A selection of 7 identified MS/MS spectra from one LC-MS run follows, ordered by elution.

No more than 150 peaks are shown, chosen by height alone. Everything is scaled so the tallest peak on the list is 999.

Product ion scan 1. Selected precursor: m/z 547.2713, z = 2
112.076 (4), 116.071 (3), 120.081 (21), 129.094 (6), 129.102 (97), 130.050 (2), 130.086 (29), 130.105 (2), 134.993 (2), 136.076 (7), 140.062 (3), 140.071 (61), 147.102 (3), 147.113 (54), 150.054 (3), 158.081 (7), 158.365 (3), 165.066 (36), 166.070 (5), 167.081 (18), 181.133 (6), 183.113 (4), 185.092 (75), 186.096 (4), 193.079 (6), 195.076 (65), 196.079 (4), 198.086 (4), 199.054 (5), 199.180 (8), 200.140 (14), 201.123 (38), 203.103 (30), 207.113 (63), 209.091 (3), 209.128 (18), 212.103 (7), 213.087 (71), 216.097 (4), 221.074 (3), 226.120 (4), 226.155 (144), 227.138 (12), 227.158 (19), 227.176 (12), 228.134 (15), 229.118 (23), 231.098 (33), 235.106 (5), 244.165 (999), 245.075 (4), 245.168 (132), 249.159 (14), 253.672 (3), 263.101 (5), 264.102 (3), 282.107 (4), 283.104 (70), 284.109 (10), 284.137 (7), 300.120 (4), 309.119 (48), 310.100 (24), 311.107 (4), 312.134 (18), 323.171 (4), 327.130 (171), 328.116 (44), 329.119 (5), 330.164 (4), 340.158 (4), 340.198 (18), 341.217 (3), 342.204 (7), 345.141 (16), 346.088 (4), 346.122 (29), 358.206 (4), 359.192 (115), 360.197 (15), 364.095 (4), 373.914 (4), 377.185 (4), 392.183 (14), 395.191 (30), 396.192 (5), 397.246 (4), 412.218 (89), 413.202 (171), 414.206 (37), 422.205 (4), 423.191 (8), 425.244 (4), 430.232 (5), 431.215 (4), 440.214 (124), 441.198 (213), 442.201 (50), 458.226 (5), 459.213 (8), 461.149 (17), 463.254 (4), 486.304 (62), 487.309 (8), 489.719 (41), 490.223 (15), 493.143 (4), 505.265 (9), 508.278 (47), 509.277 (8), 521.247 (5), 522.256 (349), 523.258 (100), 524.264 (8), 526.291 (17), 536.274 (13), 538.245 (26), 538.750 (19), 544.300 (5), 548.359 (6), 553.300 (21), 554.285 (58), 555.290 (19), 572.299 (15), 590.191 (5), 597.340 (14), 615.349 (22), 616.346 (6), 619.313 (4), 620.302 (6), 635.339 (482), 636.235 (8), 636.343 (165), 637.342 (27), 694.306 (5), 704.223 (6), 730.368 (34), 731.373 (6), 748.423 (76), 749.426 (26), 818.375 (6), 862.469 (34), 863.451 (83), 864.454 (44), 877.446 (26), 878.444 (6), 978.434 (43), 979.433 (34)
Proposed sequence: ETN[Deamidated]LLYDPK
Confidence: fairly confident, 85%
Alternative assignments: ETNLLYDPK via the M+1 peak (doubtful, 15%)
A deamidated peptide is hard to tell from a heavier isotope of the unmodified one.
Peak labels, taking the likeliest candidate: y1-H2O+ at 129.10, y1-NH3+ at 130.09, y1-H2O+ 13C at 130.11, Y immonium at 136.08, y1+ at 147.11, int(LL-CO) at 199.18, int(N[Deamidated]L-CO) at 201.12, a2+ at 203.10, b2-H2O+ at 213.09, y2-H2O+ at 226.16, y2-NH3+ at 227.14, y2-H2O+ 13C at 227.16, int(LL) at 227.18, int(N[Deamidated]L) at 229.12, b2+ at 231.10, y2+ at 244.17, y2+ 13C at 245.17, b3-H2O+ at 328.12, b3-H2O+ 13C at 329.12, int(TN[Deamidated]L) at 330.16, int(N[Deamidated]LL) at 342.20, b3+ at 346.12, y3+ at 359.19, y3+ 13C at 360.20, int(LYD) at 392.18, a4+ at 431.22, b4-H2O+ at 441.20, b4-H2O+ 13C at 442.20, b4+ at 459.21, int(N[Deamidated]LLY) at 505.27, y4+ at 522.26, y4+ 13C at 523.26, y4+ 13C2 at 524.26, b5-H2O+ at 554.29, b5-H2O+ 13C at 555.29, y5+ at 635.34, y5+ 13C at 636.34, y5+ 13C2 at 637.34, y6+ at 748.42, y6+ 13C at 749.43, y7+ at 863.45, y7+ 13C at 864.45

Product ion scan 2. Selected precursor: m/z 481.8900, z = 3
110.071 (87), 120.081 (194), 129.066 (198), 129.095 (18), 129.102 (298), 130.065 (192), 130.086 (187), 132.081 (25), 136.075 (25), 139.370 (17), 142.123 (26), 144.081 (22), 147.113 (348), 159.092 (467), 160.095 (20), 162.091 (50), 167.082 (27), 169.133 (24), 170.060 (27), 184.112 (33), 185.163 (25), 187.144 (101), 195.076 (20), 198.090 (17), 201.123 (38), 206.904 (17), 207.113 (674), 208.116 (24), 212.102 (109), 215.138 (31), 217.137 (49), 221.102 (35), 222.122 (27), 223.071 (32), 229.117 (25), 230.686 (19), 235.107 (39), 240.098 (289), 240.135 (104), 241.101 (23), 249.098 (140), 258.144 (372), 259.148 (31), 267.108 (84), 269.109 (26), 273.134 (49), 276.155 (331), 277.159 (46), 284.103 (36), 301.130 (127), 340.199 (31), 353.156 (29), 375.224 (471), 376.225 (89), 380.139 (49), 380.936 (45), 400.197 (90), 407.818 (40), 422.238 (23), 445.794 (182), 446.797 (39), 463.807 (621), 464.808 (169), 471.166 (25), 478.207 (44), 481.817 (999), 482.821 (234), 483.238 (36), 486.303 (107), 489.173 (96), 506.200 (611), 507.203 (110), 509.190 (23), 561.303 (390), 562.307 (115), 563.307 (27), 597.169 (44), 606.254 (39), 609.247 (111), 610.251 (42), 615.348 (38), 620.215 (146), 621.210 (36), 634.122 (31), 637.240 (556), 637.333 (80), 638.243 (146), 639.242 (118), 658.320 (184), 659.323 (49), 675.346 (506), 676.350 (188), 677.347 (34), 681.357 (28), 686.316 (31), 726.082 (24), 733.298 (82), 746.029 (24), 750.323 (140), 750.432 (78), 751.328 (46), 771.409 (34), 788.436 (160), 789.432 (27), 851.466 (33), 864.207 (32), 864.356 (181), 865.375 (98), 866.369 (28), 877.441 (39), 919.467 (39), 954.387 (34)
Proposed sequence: EQEHMINWVEK via the M+1 peak
Confidence: fairly confident, 90%
Alternative assignments: none
Peak labels: H immonium at 110.07, y1-H2O+ at 129.10, y1-NH3+ at 130.09, y1+ at 147.11, W immonium at 159.09, W immonium 13C at 160.10, int(VE-CO) at 201.12, int(VE) at 229.12, b2-H2O+ at 240.10, b2-H2O+ 13C at 241.10, int(EH-H2O) at 249.10, y2-H2O+ at 258.14, y2-H2O+ 13C at 259.15, int(EH) at 267.11, int(HM) at 269.11, int(NW-CO) at 273.13, y2+ at 276.16, y2+ 13C at 277.16, int(NW) at 301.13, y3+ at 375.22, y3+ 13C at 376.23, int(NWV) at 400.20, b4-H2O+ at 506.20, b4-H2O+ 13C at 507.20, y4+ at 561.30, y4+ 13C at 562.31, y4+ 13C2 at 563.31, b5-H2O+ at 637.24, b5-H2O+ 13C at 638.24, b5-H2O+ 13C2 at 639.24, y5-NH3+ at 658.32, y5-NH3+ 13C at 659.32, y5+ at 675.35, y5+ 13C at 676.35, b6-H2O+ at 750.32, b6-H2O+ 13C at 751.33, y6-NH3+ at 771.41, y6+ at 788.44, y6+ 13C at 789.43, y7+ at 919.47

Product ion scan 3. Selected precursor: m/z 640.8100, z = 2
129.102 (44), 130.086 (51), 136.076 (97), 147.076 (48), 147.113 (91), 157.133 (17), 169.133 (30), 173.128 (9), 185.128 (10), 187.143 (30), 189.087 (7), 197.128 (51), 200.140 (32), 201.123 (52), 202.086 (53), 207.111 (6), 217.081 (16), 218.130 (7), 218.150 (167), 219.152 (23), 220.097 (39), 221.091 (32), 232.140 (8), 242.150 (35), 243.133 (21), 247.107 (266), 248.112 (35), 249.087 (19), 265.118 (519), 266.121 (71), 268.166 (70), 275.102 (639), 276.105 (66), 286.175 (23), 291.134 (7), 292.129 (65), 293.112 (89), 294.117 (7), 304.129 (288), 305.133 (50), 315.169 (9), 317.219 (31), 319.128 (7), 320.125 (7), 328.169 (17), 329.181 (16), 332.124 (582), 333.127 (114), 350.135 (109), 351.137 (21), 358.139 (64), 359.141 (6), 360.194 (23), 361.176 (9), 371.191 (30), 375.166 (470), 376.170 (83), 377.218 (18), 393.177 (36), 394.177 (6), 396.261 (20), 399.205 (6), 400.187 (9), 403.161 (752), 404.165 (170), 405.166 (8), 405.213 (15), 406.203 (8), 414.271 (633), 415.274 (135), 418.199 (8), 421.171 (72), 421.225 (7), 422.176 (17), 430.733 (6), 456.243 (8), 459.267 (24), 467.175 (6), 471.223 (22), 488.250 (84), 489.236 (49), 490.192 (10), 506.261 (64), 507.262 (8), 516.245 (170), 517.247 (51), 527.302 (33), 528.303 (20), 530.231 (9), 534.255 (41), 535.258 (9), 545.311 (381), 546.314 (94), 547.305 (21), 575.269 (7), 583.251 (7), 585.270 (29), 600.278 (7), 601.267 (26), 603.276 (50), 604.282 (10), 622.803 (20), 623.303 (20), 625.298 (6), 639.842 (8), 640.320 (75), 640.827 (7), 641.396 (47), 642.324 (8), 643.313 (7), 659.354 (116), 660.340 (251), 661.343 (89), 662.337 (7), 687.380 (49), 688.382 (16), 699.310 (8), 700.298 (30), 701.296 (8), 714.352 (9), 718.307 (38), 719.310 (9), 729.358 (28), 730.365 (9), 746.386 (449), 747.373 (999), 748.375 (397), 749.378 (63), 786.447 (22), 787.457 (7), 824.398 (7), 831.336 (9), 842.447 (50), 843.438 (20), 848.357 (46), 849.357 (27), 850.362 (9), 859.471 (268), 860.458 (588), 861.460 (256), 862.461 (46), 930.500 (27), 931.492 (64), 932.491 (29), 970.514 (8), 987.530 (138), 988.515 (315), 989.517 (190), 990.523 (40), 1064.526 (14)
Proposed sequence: EYGALSN[Deamidated]MPVAK
Confidence: confident, 99%
Alternative assignments: none
Peak labels: y1-H2O+ at 129.10, y1-NH3+ at 130.09, Y immonium at 136.08, y1+ at 147.11, int(AL-CO) at 157.13, int(PV-CO) at 169.13, int(AL) at 185.13, int(PV) at 197.13, y2-H2O+ at 200.14, y2-NH3+ at 201.12, y2+ at 218.15, y2+ 13C at 219.15, int(YG) at 221.09, int(GAL) at 242.15, a2+ at 265.12, a2+ 13C at 266.12, int(PVA) at 268.17, b2-H2O+ at 275.10, b2-H2O+ 13C at 276.11, int(YGA) at 292.13, b2+ at 293.11, b2+ 13C at 294.12, y3+ at 317.22, int(MPV) at 328.17, int(GALS) at 329.18, b3-H2O+ at 332.12, b3-H2O+ 13C at 333.13, b3+ at 350.14, b3+ 13C at 351.14, a4+ at 393.18, a4+ 13C at 394.18, y4-H2O+ at 396.26, int(MPVA) at 399.21, b4-H2O+ at 403.16, b4-H2O+ 13C at 404.17, b4-H2O+ 13C2 at 405.17, int(YGAL) at 405.21, y4+ at 414.27, y4+ 13C at 415.27, b4+ at 421.17, b4+ 13C at 422.18, y8++ at 430.73, a5+ at 506.26, a5+ 13C at 507.26, b5-H2O+ at 516.25, b5-H2O+ 13C at 517.25, b5+ at 534.26, b5+ 13C at 535.26, y5+ at 545.31, y5+ 13C at 546.31, b6-H2O+ at 603.28, b6-H2O+ 13C at 604.28, y6-NH3+ at 643.31, y6+ at 660.34, y6+ 13C at 661.34, b7-H2O+ at 718.31, b7-H2O+ 13C at 719.31, y7-H2O+ at 729.36, y7-H2O+ 13C at 730.37, y7+ at 747.37, y7+ 13C at 748.38, y7+ 13C2 at 749.38, y8-H2O+ at 842.45, y8+ at 860.46, y8+ 13C at 861.46, y8+ 13C2 at 862.46, y9+ at 931.49, y9+ 13C at 932.49, y10+ at 988.52, y10+ 13C at 989.52, y10+ 13C2 at 990.52

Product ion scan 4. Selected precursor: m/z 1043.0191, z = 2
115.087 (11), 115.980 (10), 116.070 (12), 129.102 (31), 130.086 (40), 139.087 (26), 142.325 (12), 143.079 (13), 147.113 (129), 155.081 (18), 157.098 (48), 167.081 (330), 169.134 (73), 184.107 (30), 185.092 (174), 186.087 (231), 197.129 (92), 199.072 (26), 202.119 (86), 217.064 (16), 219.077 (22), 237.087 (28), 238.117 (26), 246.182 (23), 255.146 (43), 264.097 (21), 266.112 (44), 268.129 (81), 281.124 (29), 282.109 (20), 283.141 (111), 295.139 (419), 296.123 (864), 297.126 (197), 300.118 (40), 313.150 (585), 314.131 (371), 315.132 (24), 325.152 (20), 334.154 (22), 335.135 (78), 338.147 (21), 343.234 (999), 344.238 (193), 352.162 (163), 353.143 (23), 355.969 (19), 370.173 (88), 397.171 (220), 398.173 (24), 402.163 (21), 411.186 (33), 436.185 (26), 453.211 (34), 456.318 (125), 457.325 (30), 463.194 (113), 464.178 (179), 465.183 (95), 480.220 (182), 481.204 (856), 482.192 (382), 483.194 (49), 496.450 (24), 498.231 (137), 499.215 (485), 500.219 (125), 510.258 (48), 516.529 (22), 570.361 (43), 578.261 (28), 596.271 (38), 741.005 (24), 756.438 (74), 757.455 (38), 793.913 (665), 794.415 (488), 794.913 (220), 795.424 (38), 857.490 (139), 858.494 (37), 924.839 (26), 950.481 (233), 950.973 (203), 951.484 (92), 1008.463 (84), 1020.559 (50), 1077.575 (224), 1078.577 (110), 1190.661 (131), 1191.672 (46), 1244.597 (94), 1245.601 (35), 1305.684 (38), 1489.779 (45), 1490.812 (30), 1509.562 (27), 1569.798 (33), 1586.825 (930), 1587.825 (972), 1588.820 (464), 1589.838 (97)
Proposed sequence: ANPSQ[Deamidated]PPSDLGYTWNIPVK
Confidence: confident, 99%
Alternative assignments: none
Peak labels: y1-H2O+ at 129.10, y1-NH3+ at 130.09, y1+ at 147.11, int(PS-CO) at 157.10, int(PS-H2O) at 167.08, int(PV-CO) at 169.13, int(PS) at 185.09, b2+ at 186.09, int(PV) at 197.13, y2+ at 246.18, a3+ at 255.15, b3-NH3+ at 266.11, int(PSD-H2O) at 282.11, b3+ at 283.14, int(PSD) at 300.12, y3+ at 343.23, y3+ 13C at 344.24, b4-H2O+ at 352.16, b4-NH3+ at 353.14, b4+ at 370.17, int(PPSD) at 397.17, int(PPSD) 13C at 398.17, int(PSQ[Deamidated]P) at 411.19, y4+ at 456.32, y4+ 13C at 457.33, b5-H2O+ at 481.20, b5-NH3+ at 482.19, b5-NH3+ 13C at 483.19, b5+ at 499.22, b5+ 13C at 500.22, int(PPSDL) at 510.26, y5+ at 570.36, b6-H2O+ at 578.26, b6+ at 596.27, y6+ at 756.44, y14++ at 793.91, y14++ 13C at 794.42, y14++ 13C2 at 794.91, y7+ at 857.49, y7+ 13C at 858.49, y17++ at 950.48, b10+ at 1008.46, y8+ at 1020.56, y9+ at 1077.58, y9+ 13C at 1078.58, y10+ at 1190.66, y10+ 13C at 1191.67, y11+ at 1305.68, y13+ at 1489.78, y14-NH3+ at 1569.80, y14+ at 1586.83, y14+ 13C at 1587.83, y14+ 13C2 at 1588.82

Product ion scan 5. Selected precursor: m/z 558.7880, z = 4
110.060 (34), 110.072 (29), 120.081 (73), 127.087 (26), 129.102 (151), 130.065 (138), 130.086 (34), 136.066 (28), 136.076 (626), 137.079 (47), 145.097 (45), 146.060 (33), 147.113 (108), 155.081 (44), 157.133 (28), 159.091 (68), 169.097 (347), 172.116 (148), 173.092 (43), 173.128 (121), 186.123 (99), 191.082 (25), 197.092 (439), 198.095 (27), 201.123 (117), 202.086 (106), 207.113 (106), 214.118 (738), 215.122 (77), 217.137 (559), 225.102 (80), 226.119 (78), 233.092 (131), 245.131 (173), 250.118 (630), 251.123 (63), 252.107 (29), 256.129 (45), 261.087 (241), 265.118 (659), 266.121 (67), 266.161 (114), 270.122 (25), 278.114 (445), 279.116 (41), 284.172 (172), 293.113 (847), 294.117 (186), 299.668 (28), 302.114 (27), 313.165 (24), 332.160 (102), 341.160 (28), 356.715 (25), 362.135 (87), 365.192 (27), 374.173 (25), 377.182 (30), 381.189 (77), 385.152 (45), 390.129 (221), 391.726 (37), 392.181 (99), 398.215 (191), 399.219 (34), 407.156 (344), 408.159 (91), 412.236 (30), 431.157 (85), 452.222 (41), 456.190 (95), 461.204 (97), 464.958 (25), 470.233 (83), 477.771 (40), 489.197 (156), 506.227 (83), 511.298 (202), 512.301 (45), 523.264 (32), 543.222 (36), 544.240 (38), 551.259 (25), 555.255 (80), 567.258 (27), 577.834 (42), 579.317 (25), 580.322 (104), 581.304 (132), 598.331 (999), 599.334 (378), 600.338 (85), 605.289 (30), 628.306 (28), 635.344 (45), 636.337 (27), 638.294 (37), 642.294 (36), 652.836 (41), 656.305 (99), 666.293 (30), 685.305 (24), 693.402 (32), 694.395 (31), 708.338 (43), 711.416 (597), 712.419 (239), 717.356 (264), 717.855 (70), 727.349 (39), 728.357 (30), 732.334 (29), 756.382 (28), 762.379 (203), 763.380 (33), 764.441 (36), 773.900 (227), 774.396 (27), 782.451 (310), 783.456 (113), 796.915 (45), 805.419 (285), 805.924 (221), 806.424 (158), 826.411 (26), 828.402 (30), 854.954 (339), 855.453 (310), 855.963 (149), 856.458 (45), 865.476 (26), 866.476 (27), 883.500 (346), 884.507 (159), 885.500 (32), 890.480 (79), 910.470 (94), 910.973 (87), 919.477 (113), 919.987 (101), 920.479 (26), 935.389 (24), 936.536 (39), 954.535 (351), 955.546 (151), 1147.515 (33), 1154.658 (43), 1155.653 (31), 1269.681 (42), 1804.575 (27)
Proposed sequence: VNYEVATWDSIATALSLNHK
Confidence: confident, 99%
Alternative assignments: none
Peak labels: H immonium at 110.07, y1-H2O+ at 129.10, y1-NH3+ at 130.09, Y immonium at 136.08, Y immonium 13C at 137.08, int(AT-CO) at 145.10, y1+ at 147.11, int(AT-H2O) at 155.08, W immonium at 159.09, int(AT) at 173.09, int(SI-CO) at 173.13, a2+ at 186.12, b2-NH3+ at 197.09, b2-NH3+ 13C at 198.10, int(SI) at 201.12, b2+ at 214.12, b2+ 13C at 215.12, int(NY-CO) at 250.12, int(NY-CO) 13C at 251.12, int(NH) at 252.11, int(YE-CO) at 265.12, int(YE-CO) 13C at 266.12, y2-H2O+ at 266.16, int(NY) at 278.11, int(NY) 13C at 279.12, y2+ at 284.17, int(YE) at 293.11, int(YE) 13C at 294.12, y5++ at 299.67, int(WD) at 302.11, int(LNH) at 365.19, int(YEV-H2O) at 374.17, b3+ at 377.18, y3-NH3+ at 381.19, y7++ at 391.73, int(YEV) at 392.18, y3+ at 398.22, y3+ 13C at 399.22, int(NYE) at 407.16, int(NYE) 13C at 408.16, int(SLNH) at 452.22, y9++ at 477.77, b4-NH3+ at 489.20, b4+ at 506.23, y4+ at 511.30, y4+ 13C at 512.30, y11++ at 577.83, y5-H2O+ at 580.32, y5-NH3+ at 581.30, y5+ at 598.33, y5+ 13C at 599.33, y5+ 13C2 at 600.34, b5+ at 605.29, y12++ at 635.34, y6-H2O+ at 693.40, y6-NH3+ at 694.40, y6+ at 711.42, y6+ 13C at 712.42, y7-H2O+ at 764.44, y7+ at 782.45, y7+ 13C at 783.46, y15-H2O++ at 805.42, y15-H2O++ 13C at 805.92, y15-H2O++ 13C2 at 806.42, y16-H2O++ at 854.95, y16-H2O++ 13C at 855.45, y8-NH3+ at 866.48, y8+ at 883.50, y8+ 13C at 884.51, y17-H2O++ at 919.48, y9-H2O+ at 936.54, y9+ at 954.54, y9+ 13C at 955.55, b10-H2O+ at 1147.52, y11+ at 1154.66, y11+ 13C at 1155.65, y12+ at 1269.68

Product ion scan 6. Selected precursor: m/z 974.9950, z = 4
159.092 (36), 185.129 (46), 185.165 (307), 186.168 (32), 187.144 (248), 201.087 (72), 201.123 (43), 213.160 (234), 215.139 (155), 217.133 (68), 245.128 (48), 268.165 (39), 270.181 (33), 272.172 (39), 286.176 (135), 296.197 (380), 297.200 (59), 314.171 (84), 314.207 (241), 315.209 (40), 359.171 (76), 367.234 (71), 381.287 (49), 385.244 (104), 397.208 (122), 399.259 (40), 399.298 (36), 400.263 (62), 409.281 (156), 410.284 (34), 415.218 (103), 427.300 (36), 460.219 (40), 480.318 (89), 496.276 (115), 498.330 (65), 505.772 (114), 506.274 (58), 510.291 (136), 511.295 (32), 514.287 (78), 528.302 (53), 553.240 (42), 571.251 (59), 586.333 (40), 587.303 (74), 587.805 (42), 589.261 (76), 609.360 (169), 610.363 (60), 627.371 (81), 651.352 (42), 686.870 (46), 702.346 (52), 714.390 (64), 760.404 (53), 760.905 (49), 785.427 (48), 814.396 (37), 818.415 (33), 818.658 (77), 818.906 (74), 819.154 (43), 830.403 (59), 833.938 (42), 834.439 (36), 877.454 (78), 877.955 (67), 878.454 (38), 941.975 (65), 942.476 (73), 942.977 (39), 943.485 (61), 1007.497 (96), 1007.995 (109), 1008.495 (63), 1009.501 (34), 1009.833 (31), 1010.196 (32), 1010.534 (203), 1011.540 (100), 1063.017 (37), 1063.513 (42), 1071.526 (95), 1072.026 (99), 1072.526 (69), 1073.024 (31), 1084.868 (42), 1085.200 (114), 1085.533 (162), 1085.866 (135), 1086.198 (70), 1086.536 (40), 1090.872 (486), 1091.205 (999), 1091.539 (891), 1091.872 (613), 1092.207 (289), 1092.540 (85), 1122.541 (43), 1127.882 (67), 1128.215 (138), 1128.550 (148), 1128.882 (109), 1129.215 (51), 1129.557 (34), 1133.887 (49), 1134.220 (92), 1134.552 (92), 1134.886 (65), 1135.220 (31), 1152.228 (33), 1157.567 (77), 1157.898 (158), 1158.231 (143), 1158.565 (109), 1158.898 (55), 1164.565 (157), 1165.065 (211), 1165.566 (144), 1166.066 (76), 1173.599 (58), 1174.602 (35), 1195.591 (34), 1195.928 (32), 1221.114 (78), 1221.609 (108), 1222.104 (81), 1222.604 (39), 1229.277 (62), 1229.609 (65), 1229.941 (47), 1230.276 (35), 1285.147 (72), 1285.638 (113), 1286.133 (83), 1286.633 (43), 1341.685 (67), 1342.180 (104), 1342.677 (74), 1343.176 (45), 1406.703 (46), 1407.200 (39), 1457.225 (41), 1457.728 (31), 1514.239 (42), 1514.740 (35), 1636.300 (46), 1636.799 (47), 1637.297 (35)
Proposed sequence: IVTIAEPFNTELQLWQMESFFAKYPQAGAGEKPR
Confidence: confident, 99%
Alternative assignments: none
Peak labels: W immonium at 159.09, int(IA) at 185.13, a2+ at 185.17, a2+ 13C at 186.17, int(TI-CO) at 187.14, int(AE) at 201.09, int(VT) at 201.12, b2+ at 213.16, int(TI) at 215.14, int(PF-CO) at 217.13, int(PF) at 245.13, int(TIA-H2O) at 268.17, y2+ at 272.17, int(TIA) at 286.18, b3-H2O+ at 296.20, b3-H2O+ 13C at 297.20, int(IAE) at 314.17, b3+ at 314.21, b3+ 13C at 315.21, int(PFN) at 359.17, int(VTIA) at 385.24, y3+ at 400.26, b4-H2O+ at 409.28, b4-H2O+ 13C at 410.28, int(TIAE) at 415.22, int(PFNT) at 460.22, b5-H2O+ at 480.32, b5+ at 498.33, y10++ at 505.77, y10++ 13C at 506.27, y4-H2O+ at 511.30, y5+ at 586.33, y11++ at 587.30, y11++ 13C at 587.81, int(PFNTE) at 589.26, b6-H2O+ at 609.36, b6-H2O+ 13C at 610.36, b6+ at 627.37, y12++ at 651.35, y13++ at 686.87, int(PFNTEL) at 702.35, y7+ at 714.39, y14++ at 760.40, y14++ 13C at 760.91, y8+ at 785.43, y15++ at 833.94, y15++ 13C at 834.44, y16++ at 877.45, y16++ 13C at 877.96, y16++ 13C2 at 878.45, y17++ at 941.98, y17++ 13C at 942.48, y17++ 13C2 at 942.98, y17++ 13C3 at 943.49, y18++ at 1007.50, y18++ 13C at 1008.00, y18++ 13C2 at 1008.50, y10+ at 1010.53, y10+ 13C at 1011.54, y19-NH3++ at 1063.02, y19-NH3++ 13C at 1063.51, y19++ at 1071.53, y19++ 13C at 1072.03, y19++ 13C2 at 1072.53, y19++ 13C3 at 1073.02, y28+++ at 1090.87, y28+++ 13C at 1091.21, y28+++ 13C2 at 1091.54, y28+++ 13C3 at 1091.87, y29+++ at 1133.89, y29+++ 13C at 1134.22, y29+++ 13C2 at 1134.55, y29+++ 13C3 at 1134.89, y30+++ at 1157.57, y30+++ 13C at 1157.90, y30+++ 13C2 at 1158.23, y30+++ 13C3 at 1158.57, y20++ at 1164.57, y20++ 13C at 1165.07, y20++ 13C2 at 1165.57, y20++ 13C3 at 1166.07, y11+ at 1173.60, y11+ 13C at 1174.60, y21++ at 1221.11, y21++ 13C at 1221.61, y21++ 13C2 at 1222.10, y21++ 13C3 at 1222.60, y22++ at 1285.15, y22++ 13C at 1285.64, y22++ 13C2 at 1286.13, y22++ 13C3 at 1286.63, y23++ at 1341.69, y23++ 13C at 1342.18, y23++ 13C2 at 1342.68, y23++ 13C3 at 1343.18

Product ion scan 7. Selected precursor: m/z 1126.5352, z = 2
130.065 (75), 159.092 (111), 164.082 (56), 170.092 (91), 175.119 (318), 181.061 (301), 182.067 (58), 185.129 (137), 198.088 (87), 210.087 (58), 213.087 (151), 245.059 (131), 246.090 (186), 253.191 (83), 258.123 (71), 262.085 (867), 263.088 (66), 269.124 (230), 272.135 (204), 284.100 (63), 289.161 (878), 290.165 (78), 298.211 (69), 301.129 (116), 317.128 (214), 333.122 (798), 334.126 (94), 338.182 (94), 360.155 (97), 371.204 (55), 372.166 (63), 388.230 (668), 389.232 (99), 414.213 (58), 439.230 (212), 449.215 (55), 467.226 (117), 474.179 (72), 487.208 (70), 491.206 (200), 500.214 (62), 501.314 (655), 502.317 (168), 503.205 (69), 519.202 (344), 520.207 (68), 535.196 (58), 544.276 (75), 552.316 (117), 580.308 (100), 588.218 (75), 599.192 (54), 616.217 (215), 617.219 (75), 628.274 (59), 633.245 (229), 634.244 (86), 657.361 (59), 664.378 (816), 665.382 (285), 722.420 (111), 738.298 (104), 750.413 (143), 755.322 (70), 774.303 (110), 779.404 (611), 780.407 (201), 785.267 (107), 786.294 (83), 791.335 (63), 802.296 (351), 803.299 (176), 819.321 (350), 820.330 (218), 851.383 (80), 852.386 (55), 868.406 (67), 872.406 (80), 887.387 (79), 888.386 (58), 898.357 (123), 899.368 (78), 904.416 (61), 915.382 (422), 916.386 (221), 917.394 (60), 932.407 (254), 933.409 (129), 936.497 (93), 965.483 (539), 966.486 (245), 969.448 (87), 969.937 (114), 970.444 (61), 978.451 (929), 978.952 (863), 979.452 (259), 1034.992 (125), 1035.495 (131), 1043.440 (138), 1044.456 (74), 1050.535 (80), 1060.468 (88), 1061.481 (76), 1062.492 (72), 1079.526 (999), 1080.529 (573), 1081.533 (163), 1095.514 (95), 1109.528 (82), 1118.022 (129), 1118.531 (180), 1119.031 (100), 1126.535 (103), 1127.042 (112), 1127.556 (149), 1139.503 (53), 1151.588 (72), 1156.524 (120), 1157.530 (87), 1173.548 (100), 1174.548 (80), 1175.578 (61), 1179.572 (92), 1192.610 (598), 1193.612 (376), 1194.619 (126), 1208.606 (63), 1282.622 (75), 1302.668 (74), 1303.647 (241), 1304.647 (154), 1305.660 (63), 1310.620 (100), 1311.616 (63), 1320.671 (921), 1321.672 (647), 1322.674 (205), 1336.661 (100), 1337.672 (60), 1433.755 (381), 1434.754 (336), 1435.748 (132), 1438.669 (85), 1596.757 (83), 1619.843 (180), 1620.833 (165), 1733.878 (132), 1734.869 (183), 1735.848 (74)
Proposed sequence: NM[Oxidation]AWNWIQLNWDYLVNR
Confidence: confident, 99%
Alternative assignments: none
Peak labels: W immonium at 159.09, y1+ at 175.12, b2-CH4SO+ at 198.09, b2-NH3+ at 245.06, int(AW) at 258.12, b2+ at 262.09, b2+ 13C at 263.09, b3-CH4SO+ at 269.12, y2-NH3+ at 272.14, y2+ at 289.16, y2+ 13C at 290.17, int(WN) at 301.13, b3+ at 333.12, b3+ 13C at 334.13, y3-NH3+ at 371.20, int(AWN) at 372.17, y3+ at 388.23, y3+ 13C at 389.23, int(NWI) at 414.21, int(WNW) at 487.21, a4+ at 491.21, y4+ at 501.31, y4+ 13C at 502.32, b4+ at 519.20, b4+ 13C at 520.21, b5-NH3+ at 616.22, b5-NH3+ 13C at 617.22, b5+ at 633.25, b5+ 13C at 634.24, y5+ at 664.38, y5+ 13C at 665.38, b6-CH4SO+ at 755.32, y6+ at 779.40, y6+ 13C at 780.41, b6-NH3+ at 802.30, b6-NH3+ 13C at 803.30, b6+ at 819.32, b6+ 13C at 820.33, b7-CH4SO+ at 868.41, a7+ at 904.42, b7-NH3+ at 915.38, b7-NH3+ 13C at 916.39, b7-NH3+ 13C2 at 917.39, b7+ at 932.41, b7+ 13C at 933.41, y7+ at 965.48, y7+ 13C at 966.49, b8-NH3+ at 1043.44, b8+ at 1060.47, y8+ at 1079.53, y8+ 13C at 1080.53, y8+ 13C2 at 1081.53, parent-NH3++ at 1118.02, parent-NH3++ 13C at 1118.53, parent-NH3++ 13C2 at 1119.03, parent++ at 1126.54, parent++ 13C at 1127.04, b9-NH3+ at 1156.52, b9-NH3+ 13C at 1157.53, b9+ at 1173.55, b9+ 13C at 1174.55, y9-NH3+ at 1175.58, y9+ at 1192.61, y9+ 13C at 1193.61, y9+ 13C2 at 1194.62, y10-H2O+ at 1302.67, y10-NH3+ at 1303.65, y10-NH3+ 13C at 1304.65, y10-NH3+ 13C2 at 1305.66, y10+ at 1320.67, y10+ 13C at 1321.67, y10+ 13C2 at 1322.67, y11+ at 1433.76, y11+ 13C at 1434.75, y11+ 13C2 at 1435.75, y12+ at 1619.84, y12+ 13C at 1620.83, y13+ at 1733.88, y13+ 13C at 1734.87

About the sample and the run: Sampled organism(s): Homo sapiens. Peptides were produced with trypsin as the protease. Fragmentation type: HCD.